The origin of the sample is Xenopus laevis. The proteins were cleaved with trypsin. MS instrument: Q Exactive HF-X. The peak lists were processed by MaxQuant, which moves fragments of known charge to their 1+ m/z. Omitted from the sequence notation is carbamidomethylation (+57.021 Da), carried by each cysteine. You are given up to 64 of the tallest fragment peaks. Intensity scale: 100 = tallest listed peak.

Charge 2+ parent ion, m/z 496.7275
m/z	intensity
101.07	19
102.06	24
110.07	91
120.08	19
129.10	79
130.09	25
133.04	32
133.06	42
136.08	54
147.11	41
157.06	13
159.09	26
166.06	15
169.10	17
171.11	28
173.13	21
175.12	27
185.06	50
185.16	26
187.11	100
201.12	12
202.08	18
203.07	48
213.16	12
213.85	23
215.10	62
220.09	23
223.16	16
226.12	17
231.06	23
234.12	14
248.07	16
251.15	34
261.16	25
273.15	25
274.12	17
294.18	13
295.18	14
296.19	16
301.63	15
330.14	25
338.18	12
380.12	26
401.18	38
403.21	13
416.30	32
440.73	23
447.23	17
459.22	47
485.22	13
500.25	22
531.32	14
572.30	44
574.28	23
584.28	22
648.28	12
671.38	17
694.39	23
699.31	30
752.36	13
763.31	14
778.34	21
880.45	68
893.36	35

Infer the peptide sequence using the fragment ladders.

Neutral precursor mass: 991.440 Da, from m/z 496.7275 at charge 2+.

y series | from C-terminus | start H2O + H+ (19.018):
y1 133.06: +114.04 = N
y2 220.09: +87.03 = S
y3 380.12: +160.03 = C(+57.02)
Remainder from the last y ion to MH+: 612.33 = residues left unassigned

b ladder, starting at 1.007 for a proton, read from the N-terminus:
b2 202.08: +201.07 = tentatively N + S, order unknown
b3 330.14: +128.06 = Q
b4 401.18: +71.04 = A
b5 500.25: +99.07 = V

The complement of y 380.12 lies 113.09 from b 500.25: L/I

These singly charged ions give only part of the sequence: (201.07 Da)QAVLCSN. Read L as L or I.

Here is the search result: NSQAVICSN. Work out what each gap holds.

- NS: calculated 201.075, observed 201.07
Its calculated mass is 991.439 Da, and the precursor gives 991.440.

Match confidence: 0.99
Peak assignments: 133.06 -> y(1), 220.09 -> y(2), 380.12 -> y(3), 202.08 -> b(2), 330.14 -> b(3), 401.18 -> b(4), 500.25 -> b(5), 203.07 -> y(2)-NH3, 185.06 -> b(2)-NH3, 101.07 -> imm Q, 133.04 -> imm C(cam)